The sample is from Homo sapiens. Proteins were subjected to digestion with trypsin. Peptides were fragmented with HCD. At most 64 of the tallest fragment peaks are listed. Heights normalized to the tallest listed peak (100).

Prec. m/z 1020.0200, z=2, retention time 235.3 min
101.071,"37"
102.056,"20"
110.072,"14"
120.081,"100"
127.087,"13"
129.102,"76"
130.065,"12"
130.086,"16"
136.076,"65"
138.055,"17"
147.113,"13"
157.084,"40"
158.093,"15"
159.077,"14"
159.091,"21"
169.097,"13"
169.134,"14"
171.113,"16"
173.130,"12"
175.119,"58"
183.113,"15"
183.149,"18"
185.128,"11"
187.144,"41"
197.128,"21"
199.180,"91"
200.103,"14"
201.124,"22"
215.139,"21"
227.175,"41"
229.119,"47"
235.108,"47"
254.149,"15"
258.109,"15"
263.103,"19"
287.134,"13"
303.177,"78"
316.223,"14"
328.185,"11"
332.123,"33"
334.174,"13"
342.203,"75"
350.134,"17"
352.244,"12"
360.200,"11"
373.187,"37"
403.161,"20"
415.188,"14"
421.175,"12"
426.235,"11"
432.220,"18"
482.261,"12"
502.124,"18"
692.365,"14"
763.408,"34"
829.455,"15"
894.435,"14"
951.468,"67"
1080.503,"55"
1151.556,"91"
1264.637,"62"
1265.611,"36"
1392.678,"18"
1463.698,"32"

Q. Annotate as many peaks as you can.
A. immonium Q (101.07) | immonium E (102.06) | immonium F (120.08) | y1-NH3 (158.09) | SA internal (159.08) | y1 (175.12) | IA internal (185.13) | a2 (199.18) | AQ internal (200.10) | ID-CO internal (201.12) | b2 (227.18) | ID internal (229.12) | FS internal (235.11) | EQ internal (258.11) | DF internal (263.10) | SAQ internal (287.13) | y2 (303.18) | DFS-H2O internal (332.12) | b3 (342.20) | DFS internal (350.13) | y3-NH3 (415.19) | y3 (432.22) | y5 (692.37) | y6 (763.41) | y7 (894.44) | y8 (951.47) | y9 (1080.50) | y10 (1151.56) | y11 (1264.64) | y12 (1392.68)

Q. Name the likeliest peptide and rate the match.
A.
  LIDFSAQIAEGMAFIEQR	high

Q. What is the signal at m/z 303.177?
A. m/z 303.177 is assigned as y2, that is, the last 2 residues (QR), charge 1+.

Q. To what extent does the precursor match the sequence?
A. The calculated m/z equals 1020.0170; accordingly, the error equals +3.0 ppm.

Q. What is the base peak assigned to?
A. You are looking at immonium F at m/z 120.081, which corresponds to the immonium ion of phenylalanine.